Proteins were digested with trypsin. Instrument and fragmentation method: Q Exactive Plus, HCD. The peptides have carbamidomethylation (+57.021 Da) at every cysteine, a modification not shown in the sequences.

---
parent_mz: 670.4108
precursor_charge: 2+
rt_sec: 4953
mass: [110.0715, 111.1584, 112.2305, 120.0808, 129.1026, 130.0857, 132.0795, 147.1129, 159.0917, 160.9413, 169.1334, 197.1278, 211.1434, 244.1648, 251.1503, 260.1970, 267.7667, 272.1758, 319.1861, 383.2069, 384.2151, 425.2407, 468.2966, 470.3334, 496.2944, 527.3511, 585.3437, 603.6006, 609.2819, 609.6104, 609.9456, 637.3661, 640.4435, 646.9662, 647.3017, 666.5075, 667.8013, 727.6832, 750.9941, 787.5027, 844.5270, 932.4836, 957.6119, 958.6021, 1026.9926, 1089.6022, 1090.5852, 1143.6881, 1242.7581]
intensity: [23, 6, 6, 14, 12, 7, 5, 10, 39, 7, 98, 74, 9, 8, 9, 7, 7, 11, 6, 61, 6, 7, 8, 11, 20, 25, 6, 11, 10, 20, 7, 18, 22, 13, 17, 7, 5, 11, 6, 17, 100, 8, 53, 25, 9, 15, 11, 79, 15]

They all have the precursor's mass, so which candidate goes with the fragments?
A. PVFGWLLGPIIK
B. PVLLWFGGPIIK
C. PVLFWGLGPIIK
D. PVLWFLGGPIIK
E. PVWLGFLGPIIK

Result: E, PVWLGFLGPIIK. The number of matched b and y ions is 8 for A, 7 for B, 8 for C, 9 for D and 13 for E.

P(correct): 99%
Ion assignments: immonium F = 120.08, y1-18 = 129.10, y1-17 = 130.09, y1 = 147.11, immonium W = 159.09, a2 = 169.13, b2 = 197.13, internal-PI = 211.14, y2 = 260.20, b3 = 383.21, a4 = 468.30, y4 = 470.33, b4 = 496.29, y5 = 527.35, y6 = 640.44, y7 = 787.50, y8 = 844.53, y9 = 957.61, y10 = 1143.69, y11 = 1242.76